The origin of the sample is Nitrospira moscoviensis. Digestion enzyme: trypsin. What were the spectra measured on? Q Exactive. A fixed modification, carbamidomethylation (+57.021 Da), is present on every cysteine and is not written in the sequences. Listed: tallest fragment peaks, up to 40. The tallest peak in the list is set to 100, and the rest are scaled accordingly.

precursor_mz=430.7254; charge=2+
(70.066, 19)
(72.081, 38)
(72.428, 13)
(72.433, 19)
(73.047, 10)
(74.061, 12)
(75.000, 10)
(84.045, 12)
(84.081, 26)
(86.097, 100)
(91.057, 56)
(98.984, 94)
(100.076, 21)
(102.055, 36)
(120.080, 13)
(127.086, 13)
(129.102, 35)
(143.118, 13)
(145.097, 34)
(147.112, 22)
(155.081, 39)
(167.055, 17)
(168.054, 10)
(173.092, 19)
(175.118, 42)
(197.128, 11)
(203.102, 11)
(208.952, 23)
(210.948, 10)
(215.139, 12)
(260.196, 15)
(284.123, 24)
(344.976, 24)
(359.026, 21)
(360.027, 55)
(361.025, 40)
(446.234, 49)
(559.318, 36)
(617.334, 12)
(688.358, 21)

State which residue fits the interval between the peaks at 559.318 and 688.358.
They sit 129.040 apart, and that matches glutamate (E) (residue mass 129.043).

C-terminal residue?
That is arginine (R).

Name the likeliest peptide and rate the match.
- ATELGVDR	confident

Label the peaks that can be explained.
175.118 (y1+) | 446.234 (y4+) | 559.318 (y5+) | 688.358 (y6+) | 173.092 (b2+) | 155.081 (b2-H2O+) | 284.123 (b3-H2O+) | 145.097 (a2+) | 72.081 (imm(V)) | 74.061 (imm(T)) | 84.045 (imm(E-H2O)) | 86.097 (imm(L/I)) | 102.055 (imm(E))

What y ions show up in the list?
y1, y4, y5 and y6.

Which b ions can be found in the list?
b2.

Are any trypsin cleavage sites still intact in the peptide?
Zero.